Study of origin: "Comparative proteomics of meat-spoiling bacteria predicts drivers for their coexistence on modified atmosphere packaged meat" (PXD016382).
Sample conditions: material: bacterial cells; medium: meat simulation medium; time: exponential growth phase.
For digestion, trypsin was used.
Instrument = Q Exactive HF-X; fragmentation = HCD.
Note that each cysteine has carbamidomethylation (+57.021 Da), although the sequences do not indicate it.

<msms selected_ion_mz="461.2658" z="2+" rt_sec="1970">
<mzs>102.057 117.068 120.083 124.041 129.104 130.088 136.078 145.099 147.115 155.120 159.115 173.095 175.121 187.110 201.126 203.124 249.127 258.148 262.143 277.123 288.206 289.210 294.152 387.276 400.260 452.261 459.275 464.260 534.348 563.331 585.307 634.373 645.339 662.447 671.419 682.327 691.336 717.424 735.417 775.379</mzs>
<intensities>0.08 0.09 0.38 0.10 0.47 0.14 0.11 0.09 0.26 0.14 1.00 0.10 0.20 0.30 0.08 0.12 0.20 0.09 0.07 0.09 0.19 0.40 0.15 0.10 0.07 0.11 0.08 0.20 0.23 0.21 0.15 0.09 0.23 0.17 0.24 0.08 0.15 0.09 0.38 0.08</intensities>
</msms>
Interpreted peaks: y1-H2O 129.104, y1-NH3 130.088, y1 147.115, a2 159.115, b2 187.110, y2-NH3 277.123, y2 294.152, y4-CH4SO 400.260, precursor-H2O^2+ 452.261, y4 464.260, y5 563.331, y6 634.373, y7-CH4SO 671.419, y7 735.417
Best candidate: SVTAVGIM(ox)K, 0.99
Error: +18.4 ppm | Cleavages seen: 6 of 8 | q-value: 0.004 | Protein match: Serine hydrolase (RAK27_01975, A0AAW9JZ55) | Organism: Carnobacterium maltaromaticum | Precursor neutral mass: 920.517 Da | Order taken from the database: S1-V2, G6-I7